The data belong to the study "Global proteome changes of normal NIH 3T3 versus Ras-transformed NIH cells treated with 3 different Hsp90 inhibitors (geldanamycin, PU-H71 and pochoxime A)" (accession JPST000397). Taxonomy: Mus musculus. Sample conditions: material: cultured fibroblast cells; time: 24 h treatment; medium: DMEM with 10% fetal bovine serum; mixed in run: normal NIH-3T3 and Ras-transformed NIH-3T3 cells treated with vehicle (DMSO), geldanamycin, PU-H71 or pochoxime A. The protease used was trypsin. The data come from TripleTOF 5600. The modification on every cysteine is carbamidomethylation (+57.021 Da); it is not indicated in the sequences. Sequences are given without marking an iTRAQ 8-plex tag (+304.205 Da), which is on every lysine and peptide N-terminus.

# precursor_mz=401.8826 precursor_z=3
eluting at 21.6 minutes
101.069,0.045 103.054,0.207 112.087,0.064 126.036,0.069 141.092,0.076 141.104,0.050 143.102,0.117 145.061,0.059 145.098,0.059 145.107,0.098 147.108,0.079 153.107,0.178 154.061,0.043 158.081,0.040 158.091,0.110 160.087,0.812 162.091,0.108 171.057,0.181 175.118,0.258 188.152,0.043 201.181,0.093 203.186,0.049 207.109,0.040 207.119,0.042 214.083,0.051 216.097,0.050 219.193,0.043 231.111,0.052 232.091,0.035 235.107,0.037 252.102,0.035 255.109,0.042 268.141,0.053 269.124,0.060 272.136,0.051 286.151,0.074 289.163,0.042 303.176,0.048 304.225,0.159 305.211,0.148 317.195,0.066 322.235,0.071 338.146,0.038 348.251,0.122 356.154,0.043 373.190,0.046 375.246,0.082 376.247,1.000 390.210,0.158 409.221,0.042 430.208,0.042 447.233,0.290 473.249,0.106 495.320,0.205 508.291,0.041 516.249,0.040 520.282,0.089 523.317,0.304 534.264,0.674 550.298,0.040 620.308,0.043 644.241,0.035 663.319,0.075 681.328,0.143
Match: AFFSGSQR
Certainty: firm
Close rivals: n/a
Modified residues: only the fixed ones
Chemical formula: C47[13C]7H82N15[15N]O15
Calculated monoisotopic mass: 1202.6351 Da
Intensity explained: 52%
Cleavages seen: 7 of 7
Order not shown by the fragments: none
Fragment assignments: 376.247 = b1, 534.264 = y5, 523.317 = b2, 447.233 = y4, 175.118 = y1, 495.320 = a2, 390.210 = y3, 305.211 = tag ion, 681.328 = y6, 348.251 = a1, 158.091 = y1-NH3, 663.319 = y6-H2O, 286.151 = y2-NH3, 112.087 = imm R-NH3, 145.061 = int. SG, 214.083 = int. SGS-H2O, 216.097 = int. SQ, 303.176 = y2, 373.190 = y3-NH3, 430.208 = y4-NH3, 516.249 = y5-H2O, 235.107 = int. FS, 232.091 = int. SGS